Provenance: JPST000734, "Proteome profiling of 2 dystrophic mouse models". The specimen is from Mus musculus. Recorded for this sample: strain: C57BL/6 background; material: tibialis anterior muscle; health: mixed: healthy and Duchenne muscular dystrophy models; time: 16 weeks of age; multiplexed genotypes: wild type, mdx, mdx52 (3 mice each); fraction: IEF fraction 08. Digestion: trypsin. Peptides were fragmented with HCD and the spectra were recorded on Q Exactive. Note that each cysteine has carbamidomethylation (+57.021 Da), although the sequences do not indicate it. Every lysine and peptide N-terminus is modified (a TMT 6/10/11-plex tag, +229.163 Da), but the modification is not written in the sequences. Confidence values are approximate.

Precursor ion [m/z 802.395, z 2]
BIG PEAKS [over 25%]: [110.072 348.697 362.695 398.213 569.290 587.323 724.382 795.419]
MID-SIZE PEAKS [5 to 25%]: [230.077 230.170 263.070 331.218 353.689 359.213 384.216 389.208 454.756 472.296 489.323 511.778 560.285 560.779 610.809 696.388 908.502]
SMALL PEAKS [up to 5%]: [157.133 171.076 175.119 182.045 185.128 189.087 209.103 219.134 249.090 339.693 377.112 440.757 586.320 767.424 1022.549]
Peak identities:
y2	219.134
b1	359.213
b2	472.296
b3	587.323
b4	724.382
b5	795.419
b6	908.502
b6^2	454.756
b7	1022.549
b7^2	511.778
b8^2	569.290
b8-18^2	560.285
b8-17^2	560.779
a1	331.218
a4	696.388
a5	767.424
internal-AL-28	157.133
internal-TS-18	171.076
internal-AL	185.128
internal-TS	189.087
internal-HA	209.103
internal-ND	230.077
internal-M[Oxidation]T	249.090
internal-DM[Oxidation]	263.070
internal-NDM[Oxidation]	377.112
imm(H)	110.072
cleaved tag	230.170
Putative peptide: ELDHALNDM[Oxidation]TSI (prob. 0.99)
Explained intensity: 62%
Observed mass: 1602.775 Da
Termini: one end was not made by the enzyme